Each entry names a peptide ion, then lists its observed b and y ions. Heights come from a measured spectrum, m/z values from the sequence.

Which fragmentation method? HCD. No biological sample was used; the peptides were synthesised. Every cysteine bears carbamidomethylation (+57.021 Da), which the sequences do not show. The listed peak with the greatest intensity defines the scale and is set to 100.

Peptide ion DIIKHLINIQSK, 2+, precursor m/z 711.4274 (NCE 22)
147.1128	17	y1
229.1183	23	b2
234.1448	25	y2
342.2024	25	b3
362.2034	23	y3
470.2973	5	b4
476.7823	16	y8(2+)
540.8298	41	y9(2+)
589.3304	39	y5
594.8586	9	b10(2+)
597.3719	28	y10(2+)
638.3746	8	b11(2+)
653.9139	25	y11(2+)
720.4403	21	b6
815.4985	28	y7
833.5244	15	b7
952.5574	100	y8
1060.6514	17	b9
1080.6523	15	y9
1188.7100	16	b10

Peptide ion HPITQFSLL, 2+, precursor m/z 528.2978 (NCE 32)
132.1019	94	y1
235.1190	39	b2
245.1860	100	y2
348.2030	18	b3
406.2085	16	b7(2+)
449.2507	18	b4
577.3093	94	b5
724.3777	56	b6
811.4097	80	b7
924.4938	35	b8

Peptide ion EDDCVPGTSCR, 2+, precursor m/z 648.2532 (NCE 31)
175.1190	1	y1
245.0768	1	b2
335.1496	1	y2
339.1554	4	y6(2+)
360.1038	2	b3
422.1816	2	y3
520.1344	5	b4
523.2293	1	y4
580.2508	4	y5
619.2028	2	b5
677.3035	100	y6
776.3719	6	y7
936.4026	2	y8
1051.4296	2	y9

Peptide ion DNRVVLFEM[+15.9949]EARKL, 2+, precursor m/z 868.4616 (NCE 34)
132.1019	7	y1
230.0771	17	b2
260.1969	29	y2
386.1783	42	b3
485.2467	10	b4
487.3351	100	y4
584.3151	17	b5
616.3777	13	y5
697.3992	14	b6
802.9143	23	b13(2+)
810.9481	96	y13(2+)
973.5101	29	b8
1039.5240	12	y8
1152.6082	15	y9

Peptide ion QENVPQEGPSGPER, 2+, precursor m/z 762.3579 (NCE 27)
175.1190	1	y1
258.1085	9	b2
372.1514	14	b3
401.2143	1	y3
458.2358	2	y4
471.2198	19	b4
527.2516	23	y10(2+)
545.2678	1	y5
568.2725	1	b5
576.7858	2	y11(2+)
633.8073	1	y12(2+)
642.3206	4	y6
696.3311	1	b6
699.3420	12	y7
825.3737	1	b7
828.3846	5	y8
882.3952	1	b8
956.4432	3	y9
1053.4960	100	y10
1066.4800	1	b10
1123.5015	1	b11
1152.5643	4	y11
1266.6073	6	y12
1349.5968	1	b13
1395.6499	1	y13

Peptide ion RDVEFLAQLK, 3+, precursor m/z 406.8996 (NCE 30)
147.1128	14	y1
230.1499	1	y4(2+)
250.6268	1	b4(2+)
260.1969	25	y2
272.1353	24	b2
286.6920	2	y5(2+)
371.2037	34	b3
388.2554	7	y3
459.2926	80	y4
500.2463	100	b4
572.3766	33	y5
647.3148	53	b5
719.4450	12	y6
760.3988	3	b6

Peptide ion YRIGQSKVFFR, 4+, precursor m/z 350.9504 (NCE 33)
160.5895	1	b2(2+)
175.1190	43	y1
217.1315	3	b3(2+)
320.1717	50	b2
322.1874	42	y2
348.7132	5	y5(2+)
392.2292	3	y6(2+)
413.2437	3	y10(3+)
433.2558	4	b3
469.2558	100	y3
484.7693	2	y8(2+)
490.2773	11	b4
568.3242	89	y4
618.3358	4	b5
696.4191	11	y5
705.3679	4	b6
783.4512	12	y6

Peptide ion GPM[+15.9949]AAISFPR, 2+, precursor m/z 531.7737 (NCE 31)
155.0815	15	b2
175.1190	5	y1
272.1717	18	y2
302.1169	20	b3
373.1540	19	b4
419.2401	12	y3
444.1911	18	b5
454.7366	2	y8(2+)
503.2629	24	y9(2+)
506.2722	62	y4
557.2752	6	b6
619.3562	80	y5
690.3933	75	y6
761.4304	100	y7
908.4658	30	y8